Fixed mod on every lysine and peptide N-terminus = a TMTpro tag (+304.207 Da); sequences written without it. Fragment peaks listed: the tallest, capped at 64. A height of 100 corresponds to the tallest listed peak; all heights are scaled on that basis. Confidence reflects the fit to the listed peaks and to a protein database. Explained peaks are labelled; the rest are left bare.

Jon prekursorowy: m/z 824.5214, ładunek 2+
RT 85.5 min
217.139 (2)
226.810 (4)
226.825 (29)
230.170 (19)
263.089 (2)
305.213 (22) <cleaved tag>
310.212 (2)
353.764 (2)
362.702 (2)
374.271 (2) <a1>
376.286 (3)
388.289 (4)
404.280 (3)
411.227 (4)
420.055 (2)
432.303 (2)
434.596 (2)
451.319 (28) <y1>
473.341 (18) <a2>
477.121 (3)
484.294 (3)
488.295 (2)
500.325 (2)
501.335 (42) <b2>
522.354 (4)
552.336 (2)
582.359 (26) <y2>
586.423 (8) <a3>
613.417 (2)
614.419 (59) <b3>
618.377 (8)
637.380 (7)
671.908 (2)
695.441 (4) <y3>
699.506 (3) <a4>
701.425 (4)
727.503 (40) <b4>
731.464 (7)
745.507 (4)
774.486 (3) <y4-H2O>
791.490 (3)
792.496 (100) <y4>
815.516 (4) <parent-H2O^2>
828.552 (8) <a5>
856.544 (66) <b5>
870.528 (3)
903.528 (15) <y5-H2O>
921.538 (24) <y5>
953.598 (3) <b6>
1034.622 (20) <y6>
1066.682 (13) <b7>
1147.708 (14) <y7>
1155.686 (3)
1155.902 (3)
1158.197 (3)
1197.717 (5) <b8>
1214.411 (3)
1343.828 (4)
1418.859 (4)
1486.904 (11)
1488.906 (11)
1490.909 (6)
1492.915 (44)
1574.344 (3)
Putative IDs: {"PVLLEPIMK": "99%"}
PTMs: only the fixed ones | Theoretical neutral mass: 1647.0290 Da | Mass error: -0.5 ppm | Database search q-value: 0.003 | Stretches of unproven order: P1-V2

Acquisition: Proteolytic enzyme: trypsin. The mass spectrometer used for acquisition was Orbitrap Fusion Lumos.